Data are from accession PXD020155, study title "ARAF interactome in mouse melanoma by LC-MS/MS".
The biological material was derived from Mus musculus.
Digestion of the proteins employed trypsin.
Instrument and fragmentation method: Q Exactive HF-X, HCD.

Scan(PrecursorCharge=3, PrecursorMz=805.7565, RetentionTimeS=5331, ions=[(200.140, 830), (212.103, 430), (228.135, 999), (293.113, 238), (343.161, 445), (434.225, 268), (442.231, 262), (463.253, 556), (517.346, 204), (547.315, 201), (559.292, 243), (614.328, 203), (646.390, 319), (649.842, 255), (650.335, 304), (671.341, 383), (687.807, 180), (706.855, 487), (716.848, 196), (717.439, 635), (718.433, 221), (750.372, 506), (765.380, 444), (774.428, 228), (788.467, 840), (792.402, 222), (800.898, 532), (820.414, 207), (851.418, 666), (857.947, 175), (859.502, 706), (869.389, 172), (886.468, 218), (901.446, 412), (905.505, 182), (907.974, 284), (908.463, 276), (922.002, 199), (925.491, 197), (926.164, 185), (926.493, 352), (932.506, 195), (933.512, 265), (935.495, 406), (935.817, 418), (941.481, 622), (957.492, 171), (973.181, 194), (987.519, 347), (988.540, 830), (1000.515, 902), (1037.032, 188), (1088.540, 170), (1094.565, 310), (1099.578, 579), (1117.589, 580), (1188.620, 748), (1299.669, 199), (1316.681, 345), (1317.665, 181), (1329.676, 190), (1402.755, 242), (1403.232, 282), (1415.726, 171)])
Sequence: NLDVMKEAVVQAEEAAAEITRK (confidence 99%)
Modified residues: none; Formula: C102H175N29O36S; Monoisotopic mass: 2414.2475 Da; Precursor mass error: +0.1 ppm; Explained intensity: 49%; Backbone bonds with an ion: 15 of 21; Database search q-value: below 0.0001; Organism: Mus musculus
Annotation: b2 = 228.135; b9 = 1000.515; y7 = 788.467; a2 = 200.140; y9 = 988.540; y11 = 1188.620; y8 = 859.502; y10 = 1117.589; b10 = 1099.578; b3 = 343.161; b8 = 901.446; y18++ = 987.519; y12 = 1316.681; y5 = 646.390; y20++ = 1094.565; y12-NH3++ = 650.335; b4 = 442.231; b12++ = 649.842; y10++ = 559.292; y4 = 517.346; b11++ = 614.328; y17++ = 922.002; y12-NH3 = 1299.669; y16++ = 857.947; y13 = 1415.726